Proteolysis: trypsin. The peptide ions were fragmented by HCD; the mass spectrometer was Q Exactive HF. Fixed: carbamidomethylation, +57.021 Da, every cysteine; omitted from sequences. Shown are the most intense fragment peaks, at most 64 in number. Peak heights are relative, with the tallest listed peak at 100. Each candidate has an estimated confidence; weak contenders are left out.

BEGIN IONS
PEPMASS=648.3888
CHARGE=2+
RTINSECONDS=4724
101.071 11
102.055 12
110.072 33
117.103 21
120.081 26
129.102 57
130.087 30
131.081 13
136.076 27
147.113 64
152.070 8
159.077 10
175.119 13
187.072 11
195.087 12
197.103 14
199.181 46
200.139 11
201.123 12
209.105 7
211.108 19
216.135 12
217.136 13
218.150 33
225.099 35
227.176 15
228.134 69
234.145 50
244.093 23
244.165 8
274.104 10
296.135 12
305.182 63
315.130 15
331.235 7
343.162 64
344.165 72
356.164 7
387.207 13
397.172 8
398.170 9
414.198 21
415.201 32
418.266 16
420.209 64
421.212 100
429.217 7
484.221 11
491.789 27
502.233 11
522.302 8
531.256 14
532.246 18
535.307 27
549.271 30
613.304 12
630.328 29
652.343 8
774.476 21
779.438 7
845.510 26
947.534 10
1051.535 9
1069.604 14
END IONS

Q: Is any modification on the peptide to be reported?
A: No, none to report.

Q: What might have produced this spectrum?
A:
- LISHAGSLVSLAK (confidence 0.99)

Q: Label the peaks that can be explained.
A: 147.113 y1; 218.150 y2; 331.235 y3; 418.266 y4; 774.476 y8; 845.510 y9; 491.789 y10^2; 1069.604 y11; 535.307 y11^2; 227.176 b2; 522.302 b5; 779.438 b8; 129.102 y1-H2O; 130.087 y1-NH3; 200.139 y2-H2O; 201.123 y2-NH3; 947.534 b10-H2O; 199.181 a2; 296.135 int(SHA); 110.072 imm(H)

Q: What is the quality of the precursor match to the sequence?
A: The calculated m/z is 648.3877, so the error is +1.7 ppm.